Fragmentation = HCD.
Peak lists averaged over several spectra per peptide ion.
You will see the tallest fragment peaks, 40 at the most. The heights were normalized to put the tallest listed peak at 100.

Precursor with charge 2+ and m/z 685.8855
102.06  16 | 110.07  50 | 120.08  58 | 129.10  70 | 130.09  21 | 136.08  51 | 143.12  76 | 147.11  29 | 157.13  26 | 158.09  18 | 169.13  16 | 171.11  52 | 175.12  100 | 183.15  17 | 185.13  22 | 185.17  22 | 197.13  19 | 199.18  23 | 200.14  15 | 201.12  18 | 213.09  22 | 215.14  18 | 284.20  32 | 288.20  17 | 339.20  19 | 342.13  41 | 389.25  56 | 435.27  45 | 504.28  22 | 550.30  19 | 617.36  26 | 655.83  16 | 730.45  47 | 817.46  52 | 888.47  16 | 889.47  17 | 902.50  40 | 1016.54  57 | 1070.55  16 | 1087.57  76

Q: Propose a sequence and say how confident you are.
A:
1) GIIANGDLLDTLR	almost certain

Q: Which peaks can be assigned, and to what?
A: a(2) (143.12) | int. IA-CO (157.13) | y(1)-NH3 (158.09) | b(2) (171.11) | y(1) (175.12) | int. IA (185.13) | int. TL-H2O (197.13) | int. TL (215.14) | b(3) (284.20) | y(2) (288.20) | y(3) (389.25) | y(4) (504.28) | y(5) (617.36) | y(6) (730.45) | y(8) (902.50) | y(9) (1016.54) | y(10)-NH3 (1070.55) | y(10) (1087.57)

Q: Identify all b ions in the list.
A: b2 and b3.